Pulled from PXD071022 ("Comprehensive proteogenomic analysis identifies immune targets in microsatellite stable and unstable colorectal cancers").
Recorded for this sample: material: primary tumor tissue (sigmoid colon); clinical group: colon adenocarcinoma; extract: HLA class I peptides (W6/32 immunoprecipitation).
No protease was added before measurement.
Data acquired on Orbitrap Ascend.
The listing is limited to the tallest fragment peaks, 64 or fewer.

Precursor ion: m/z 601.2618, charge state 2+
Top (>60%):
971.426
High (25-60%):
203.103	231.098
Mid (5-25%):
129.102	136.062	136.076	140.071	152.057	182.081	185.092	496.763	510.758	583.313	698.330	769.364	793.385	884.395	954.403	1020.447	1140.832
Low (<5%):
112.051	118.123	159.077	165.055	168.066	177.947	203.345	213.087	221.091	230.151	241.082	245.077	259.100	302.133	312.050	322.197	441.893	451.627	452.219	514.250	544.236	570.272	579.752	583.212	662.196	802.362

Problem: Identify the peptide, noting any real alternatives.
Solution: TESDAQRTMY
Assignment confidence: 99%

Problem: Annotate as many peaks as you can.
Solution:
136.076,Y immonium
182.081,y(1)
203.103,a(2)
213.087,b(2)-H2O
231.098,b(2)
570.272,y(4)
698.330,y(5)
769.364,y(6)
884.395,y(7)
954.403,y(8)-NH3
971.426,y(8)
1020.447,b(9)

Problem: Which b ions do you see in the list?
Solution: b2 and b9.